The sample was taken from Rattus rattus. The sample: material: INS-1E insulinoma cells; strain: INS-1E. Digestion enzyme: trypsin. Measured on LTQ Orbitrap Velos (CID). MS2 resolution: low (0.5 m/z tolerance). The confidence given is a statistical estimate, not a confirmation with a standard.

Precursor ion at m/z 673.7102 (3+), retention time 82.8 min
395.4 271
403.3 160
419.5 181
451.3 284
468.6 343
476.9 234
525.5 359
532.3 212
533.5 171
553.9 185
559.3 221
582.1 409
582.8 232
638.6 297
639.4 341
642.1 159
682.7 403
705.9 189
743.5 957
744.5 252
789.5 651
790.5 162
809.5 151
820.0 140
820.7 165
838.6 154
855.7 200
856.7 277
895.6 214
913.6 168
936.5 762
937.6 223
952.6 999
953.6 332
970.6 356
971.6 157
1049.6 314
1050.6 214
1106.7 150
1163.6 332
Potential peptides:
- [+304.2054]-NLQEFLGGLSPGVLDR: 99%
Modified residues: an iTRAQ 8-plex tag on the N-terminus
Theoretical neutral mass: 2018.1103 Da
Share of listed intensity explained: 62%
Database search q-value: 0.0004
Precursor neutral mass: 2018.109 Da
Stretches of unproven order: N1-L2, Q3-E4, G12-V13, L14-R16
Assigned peaks: y3 at 403.3 | y5 at 559.3 | y7 at 743.5 | y9 at 913.6 | y10 at 970.6 | b2 at 532.3 | b4 at 789.5 | b4++ at 395.4 | b5 at 936.5 | b6 at 1049.6 | b6++ at 525.5 | b7 at 1106.7 | b7++ at 553.9 | b8 at 1163.6 | b8++ at 582.1 | b10++ at 682.7 | y9-H2O at 895.6 | y10-H2O++ at 476.9 | b14-H2O++ at 856.7 | b4 isotope at 790.5 | b5 isotope at 937.6 | y10 isotope at 971.6 | b6 isotope at 1050.6